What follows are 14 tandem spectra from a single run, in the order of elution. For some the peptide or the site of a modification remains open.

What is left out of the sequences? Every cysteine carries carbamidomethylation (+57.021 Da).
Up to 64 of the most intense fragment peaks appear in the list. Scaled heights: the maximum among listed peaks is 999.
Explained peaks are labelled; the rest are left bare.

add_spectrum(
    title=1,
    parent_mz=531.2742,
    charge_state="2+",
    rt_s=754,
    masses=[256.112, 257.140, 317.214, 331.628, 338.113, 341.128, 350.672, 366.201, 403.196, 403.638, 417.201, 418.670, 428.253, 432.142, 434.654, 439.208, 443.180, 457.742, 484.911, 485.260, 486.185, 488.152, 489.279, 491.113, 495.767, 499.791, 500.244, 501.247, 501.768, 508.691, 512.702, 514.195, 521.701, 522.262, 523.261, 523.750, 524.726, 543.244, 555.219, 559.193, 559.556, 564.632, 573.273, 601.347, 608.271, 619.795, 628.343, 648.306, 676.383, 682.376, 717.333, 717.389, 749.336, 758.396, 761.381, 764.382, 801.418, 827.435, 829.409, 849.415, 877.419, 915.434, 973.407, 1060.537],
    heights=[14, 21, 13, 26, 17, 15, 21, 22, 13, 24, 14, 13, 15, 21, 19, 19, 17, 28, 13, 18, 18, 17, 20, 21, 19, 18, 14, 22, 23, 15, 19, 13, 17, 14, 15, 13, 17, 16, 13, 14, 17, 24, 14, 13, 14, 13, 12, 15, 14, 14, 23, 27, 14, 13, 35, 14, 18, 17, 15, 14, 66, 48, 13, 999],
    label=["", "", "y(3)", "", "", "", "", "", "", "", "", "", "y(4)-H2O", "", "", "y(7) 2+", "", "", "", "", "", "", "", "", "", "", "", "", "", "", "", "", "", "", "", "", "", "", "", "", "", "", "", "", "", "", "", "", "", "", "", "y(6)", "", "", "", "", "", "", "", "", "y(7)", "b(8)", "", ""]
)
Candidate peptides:
#1 AICDREGLK	about even, 55%
#2 something else	about even, 45%

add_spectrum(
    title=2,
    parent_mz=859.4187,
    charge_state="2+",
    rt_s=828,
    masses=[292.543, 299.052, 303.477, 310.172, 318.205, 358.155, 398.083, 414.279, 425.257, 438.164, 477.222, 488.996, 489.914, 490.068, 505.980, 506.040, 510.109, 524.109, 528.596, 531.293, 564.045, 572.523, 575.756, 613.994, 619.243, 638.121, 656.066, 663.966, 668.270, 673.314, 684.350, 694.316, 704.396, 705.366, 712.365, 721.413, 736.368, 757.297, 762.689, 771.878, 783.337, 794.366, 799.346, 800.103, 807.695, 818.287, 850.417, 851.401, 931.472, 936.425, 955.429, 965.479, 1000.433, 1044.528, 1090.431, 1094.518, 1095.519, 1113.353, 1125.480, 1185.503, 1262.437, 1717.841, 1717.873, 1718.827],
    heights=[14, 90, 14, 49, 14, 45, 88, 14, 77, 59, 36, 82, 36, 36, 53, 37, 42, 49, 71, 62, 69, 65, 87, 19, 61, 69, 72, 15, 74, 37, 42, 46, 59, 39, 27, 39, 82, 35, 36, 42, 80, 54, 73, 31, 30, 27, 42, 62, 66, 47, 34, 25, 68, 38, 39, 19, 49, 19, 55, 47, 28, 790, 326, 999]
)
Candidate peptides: unknown

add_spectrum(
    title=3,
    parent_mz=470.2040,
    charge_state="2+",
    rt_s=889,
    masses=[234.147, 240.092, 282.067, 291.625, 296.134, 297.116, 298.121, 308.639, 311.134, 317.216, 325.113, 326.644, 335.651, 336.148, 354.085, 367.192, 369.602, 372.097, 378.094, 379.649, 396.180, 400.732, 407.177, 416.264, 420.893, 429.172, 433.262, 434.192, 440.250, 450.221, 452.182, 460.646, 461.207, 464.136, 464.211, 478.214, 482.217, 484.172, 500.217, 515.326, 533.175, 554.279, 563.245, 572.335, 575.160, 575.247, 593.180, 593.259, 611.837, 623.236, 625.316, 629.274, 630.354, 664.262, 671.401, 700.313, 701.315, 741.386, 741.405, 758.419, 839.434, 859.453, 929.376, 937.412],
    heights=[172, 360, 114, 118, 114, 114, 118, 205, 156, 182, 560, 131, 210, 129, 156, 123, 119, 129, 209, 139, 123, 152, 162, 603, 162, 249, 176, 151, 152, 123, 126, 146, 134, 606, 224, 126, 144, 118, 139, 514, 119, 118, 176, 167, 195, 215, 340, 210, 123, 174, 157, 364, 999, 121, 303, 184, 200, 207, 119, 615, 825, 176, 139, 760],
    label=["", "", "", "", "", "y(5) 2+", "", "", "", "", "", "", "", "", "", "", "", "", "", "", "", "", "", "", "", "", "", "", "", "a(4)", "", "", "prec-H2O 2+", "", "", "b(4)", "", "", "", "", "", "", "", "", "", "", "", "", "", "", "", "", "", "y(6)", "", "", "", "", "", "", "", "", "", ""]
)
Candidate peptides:
#1 M[Oxidation]KAMDDGR	less likely, 35%
#2 MKAM[Oxidation]DDGR	less likely, 5%
#3 something else	about even, 60%
The peaks do not settle the modification site.

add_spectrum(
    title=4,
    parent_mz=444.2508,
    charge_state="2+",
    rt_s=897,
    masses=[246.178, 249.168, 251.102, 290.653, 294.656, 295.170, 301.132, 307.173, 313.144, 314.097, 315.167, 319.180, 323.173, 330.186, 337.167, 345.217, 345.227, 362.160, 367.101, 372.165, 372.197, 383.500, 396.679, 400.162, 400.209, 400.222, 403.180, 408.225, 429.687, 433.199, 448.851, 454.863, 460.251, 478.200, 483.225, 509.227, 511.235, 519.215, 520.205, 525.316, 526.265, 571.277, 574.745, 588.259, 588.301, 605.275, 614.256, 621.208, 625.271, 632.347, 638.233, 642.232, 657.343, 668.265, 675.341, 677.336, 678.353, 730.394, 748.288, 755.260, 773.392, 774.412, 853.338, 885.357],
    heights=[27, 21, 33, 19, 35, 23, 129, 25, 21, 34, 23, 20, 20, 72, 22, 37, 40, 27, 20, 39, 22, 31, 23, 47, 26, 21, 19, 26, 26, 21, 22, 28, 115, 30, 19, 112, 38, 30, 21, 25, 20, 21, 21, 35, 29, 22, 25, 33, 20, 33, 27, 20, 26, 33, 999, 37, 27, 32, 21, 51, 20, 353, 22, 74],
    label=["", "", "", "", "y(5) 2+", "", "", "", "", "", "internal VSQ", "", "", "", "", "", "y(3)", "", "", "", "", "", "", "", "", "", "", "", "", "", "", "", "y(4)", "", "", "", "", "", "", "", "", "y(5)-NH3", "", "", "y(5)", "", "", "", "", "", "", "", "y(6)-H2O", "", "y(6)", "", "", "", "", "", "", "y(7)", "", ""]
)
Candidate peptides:
#1 IVSQDGIR	highly likely, 90%
Calculated monoisotopic mass: 886.4872 Da
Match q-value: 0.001
Source protein: Uncharacterized protein (CCNA_00728, A0A0H3C6F9)
Residues: 130-137

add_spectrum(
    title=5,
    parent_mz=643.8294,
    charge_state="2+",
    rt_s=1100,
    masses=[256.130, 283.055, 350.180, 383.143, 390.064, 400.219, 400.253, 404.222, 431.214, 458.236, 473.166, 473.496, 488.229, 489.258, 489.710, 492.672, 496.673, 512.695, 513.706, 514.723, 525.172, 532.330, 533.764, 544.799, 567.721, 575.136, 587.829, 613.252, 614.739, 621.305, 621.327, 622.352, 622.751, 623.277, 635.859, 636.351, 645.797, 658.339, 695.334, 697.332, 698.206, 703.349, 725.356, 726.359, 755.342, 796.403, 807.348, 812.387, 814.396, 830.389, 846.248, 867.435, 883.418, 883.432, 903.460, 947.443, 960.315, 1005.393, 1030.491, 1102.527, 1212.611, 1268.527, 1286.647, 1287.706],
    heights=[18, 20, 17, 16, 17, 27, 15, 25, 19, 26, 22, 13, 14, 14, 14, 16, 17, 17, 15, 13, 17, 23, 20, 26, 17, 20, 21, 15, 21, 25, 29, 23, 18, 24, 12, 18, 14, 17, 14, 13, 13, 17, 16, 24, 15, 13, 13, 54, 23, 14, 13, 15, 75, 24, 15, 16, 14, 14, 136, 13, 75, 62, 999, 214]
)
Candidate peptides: none found

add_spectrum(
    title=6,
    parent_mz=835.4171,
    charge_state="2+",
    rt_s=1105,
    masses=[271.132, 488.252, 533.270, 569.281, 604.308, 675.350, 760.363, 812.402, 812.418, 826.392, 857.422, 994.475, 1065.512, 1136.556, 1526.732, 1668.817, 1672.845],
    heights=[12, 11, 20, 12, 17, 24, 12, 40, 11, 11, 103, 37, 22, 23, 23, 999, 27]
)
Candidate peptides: unknown
Part of the spectrum fits: AAQYVAAHPGEVCPAK (2+, m/z 834.91): b(5) 533.270; b(6) 604.308; b(7) 675.350; y(7) 760.363; b(8) 812.402; y(8) 857.422; y(9) 994.475; y(10) 1065.512; y(11) 1136.556; y(14) 1526.732

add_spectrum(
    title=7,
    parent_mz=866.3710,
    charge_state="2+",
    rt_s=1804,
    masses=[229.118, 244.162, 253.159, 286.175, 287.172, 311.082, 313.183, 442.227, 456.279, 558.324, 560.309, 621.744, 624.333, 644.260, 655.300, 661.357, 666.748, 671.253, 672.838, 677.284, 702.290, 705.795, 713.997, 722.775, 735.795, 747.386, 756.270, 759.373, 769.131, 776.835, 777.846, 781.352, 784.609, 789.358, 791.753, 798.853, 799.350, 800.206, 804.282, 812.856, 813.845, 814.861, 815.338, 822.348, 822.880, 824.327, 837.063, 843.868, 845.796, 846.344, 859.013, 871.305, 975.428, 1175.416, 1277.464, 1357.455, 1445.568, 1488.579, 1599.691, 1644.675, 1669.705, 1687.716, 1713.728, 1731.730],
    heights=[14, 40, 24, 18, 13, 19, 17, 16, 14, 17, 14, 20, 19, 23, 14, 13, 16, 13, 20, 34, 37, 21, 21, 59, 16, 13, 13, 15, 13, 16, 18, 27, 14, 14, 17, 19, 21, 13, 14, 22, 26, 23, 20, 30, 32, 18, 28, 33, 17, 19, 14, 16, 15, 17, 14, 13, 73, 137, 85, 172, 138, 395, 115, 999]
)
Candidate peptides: no reliable match

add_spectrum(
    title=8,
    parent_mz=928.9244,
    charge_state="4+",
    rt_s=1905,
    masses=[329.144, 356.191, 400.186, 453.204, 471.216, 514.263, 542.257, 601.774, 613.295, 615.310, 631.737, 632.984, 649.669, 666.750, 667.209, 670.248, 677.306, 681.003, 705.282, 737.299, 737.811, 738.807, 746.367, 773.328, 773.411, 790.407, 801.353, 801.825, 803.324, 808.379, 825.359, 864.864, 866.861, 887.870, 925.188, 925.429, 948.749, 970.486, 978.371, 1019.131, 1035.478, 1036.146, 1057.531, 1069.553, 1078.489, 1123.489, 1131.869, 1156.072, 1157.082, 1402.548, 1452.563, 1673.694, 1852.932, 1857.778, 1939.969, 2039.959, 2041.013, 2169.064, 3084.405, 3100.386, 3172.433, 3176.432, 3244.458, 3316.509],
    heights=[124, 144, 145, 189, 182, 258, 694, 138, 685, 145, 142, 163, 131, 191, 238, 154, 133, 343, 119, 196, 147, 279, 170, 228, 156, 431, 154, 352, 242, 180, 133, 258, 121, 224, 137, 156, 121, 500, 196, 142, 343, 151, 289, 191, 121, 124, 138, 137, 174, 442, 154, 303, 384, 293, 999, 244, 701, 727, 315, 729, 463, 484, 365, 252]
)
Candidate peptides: no confident match

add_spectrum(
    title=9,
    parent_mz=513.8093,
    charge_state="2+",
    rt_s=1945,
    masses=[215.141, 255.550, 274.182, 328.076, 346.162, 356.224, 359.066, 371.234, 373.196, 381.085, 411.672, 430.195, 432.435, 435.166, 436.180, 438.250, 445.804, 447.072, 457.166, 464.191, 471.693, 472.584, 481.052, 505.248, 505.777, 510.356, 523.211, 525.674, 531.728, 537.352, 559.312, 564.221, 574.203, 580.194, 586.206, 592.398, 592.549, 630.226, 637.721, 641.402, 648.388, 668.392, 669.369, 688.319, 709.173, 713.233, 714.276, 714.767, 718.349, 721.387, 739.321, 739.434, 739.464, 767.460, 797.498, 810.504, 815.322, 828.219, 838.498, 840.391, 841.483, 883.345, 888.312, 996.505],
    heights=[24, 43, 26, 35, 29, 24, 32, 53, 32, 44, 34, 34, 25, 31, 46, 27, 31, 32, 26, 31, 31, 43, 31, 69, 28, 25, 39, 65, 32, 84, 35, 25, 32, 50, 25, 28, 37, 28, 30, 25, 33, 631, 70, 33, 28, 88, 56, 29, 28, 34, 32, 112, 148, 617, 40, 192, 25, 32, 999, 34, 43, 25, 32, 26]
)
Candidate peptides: no peptide assigned

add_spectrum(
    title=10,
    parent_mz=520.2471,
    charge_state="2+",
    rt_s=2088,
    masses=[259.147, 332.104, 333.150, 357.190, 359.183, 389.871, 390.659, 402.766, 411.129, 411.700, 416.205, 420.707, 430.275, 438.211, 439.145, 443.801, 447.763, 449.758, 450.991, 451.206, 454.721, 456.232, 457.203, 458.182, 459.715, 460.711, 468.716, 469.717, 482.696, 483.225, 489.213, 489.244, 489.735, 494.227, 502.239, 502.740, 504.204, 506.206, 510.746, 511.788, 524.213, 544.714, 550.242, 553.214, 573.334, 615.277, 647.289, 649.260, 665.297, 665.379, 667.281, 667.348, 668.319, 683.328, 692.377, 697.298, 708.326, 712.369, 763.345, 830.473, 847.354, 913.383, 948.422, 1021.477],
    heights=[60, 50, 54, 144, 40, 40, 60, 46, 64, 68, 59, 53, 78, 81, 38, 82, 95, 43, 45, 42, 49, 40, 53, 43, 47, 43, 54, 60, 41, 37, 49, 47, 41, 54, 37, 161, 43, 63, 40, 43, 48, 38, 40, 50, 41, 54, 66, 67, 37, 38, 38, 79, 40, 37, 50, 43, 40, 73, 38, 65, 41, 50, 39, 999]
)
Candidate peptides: no confident match

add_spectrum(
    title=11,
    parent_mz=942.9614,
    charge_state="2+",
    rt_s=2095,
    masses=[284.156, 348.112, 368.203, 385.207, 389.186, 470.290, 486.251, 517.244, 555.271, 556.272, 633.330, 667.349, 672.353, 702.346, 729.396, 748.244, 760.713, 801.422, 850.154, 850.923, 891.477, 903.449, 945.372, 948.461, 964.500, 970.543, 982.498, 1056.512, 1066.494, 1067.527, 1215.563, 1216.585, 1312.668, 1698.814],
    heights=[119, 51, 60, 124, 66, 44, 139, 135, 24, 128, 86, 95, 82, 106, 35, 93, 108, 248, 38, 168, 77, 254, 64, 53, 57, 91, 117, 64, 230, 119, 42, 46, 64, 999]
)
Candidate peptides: unidentified

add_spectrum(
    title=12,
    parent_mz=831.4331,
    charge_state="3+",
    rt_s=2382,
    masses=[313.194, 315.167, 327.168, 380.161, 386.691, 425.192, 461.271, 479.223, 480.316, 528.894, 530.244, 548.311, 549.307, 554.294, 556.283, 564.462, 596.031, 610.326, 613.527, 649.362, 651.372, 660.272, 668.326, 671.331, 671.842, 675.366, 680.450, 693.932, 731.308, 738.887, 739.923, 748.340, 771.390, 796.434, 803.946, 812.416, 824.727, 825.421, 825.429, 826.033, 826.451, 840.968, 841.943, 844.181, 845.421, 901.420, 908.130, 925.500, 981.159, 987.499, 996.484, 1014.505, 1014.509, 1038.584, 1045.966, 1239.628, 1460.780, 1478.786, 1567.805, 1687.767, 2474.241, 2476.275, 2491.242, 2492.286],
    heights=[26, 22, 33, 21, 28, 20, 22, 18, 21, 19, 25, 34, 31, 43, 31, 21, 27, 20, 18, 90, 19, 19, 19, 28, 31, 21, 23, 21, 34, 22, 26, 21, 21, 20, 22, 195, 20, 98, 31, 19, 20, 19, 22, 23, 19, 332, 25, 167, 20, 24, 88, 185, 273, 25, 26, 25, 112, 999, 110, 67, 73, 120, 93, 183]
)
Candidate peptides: unknown

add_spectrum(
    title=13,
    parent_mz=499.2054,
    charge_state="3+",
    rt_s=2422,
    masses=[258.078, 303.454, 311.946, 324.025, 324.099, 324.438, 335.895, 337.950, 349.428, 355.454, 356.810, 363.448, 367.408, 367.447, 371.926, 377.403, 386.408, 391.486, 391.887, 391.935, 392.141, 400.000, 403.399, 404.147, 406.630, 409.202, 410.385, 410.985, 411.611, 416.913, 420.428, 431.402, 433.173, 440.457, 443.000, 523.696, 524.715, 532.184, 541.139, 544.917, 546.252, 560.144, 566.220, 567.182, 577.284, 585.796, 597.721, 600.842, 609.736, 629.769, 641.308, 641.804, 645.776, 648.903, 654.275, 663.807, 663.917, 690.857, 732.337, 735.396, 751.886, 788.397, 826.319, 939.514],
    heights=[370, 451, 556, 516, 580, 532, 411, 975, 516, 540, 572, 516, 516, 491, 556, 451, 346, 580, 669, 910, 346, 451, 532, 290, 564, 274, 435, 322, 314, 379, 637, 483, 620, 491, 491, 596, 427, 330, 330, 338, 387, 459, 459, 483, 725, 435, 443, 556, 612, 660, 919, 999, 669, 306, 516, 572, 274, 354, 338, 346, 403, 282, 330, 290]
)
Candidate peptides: no reliable match

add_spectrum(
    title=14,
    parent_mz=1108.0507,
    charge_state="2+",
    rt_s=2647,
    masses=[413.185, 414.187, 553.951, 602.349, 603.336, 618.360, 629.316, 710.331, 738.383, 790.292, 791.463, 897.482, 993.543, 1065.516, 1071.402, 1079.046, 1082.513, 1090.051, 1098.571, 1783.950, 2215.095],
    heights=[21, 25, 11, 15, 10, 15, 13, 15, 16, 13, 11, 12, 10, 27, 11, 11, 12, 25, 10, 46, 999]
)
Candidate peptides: no reliable match

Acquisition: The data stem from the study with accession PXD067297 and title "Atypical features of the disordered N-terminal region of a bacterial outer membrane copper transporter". This sample is of Caulobacter vibrioides NA1000 origin. Digestion enzyme: trypsin. MS used: timsTOF Pro.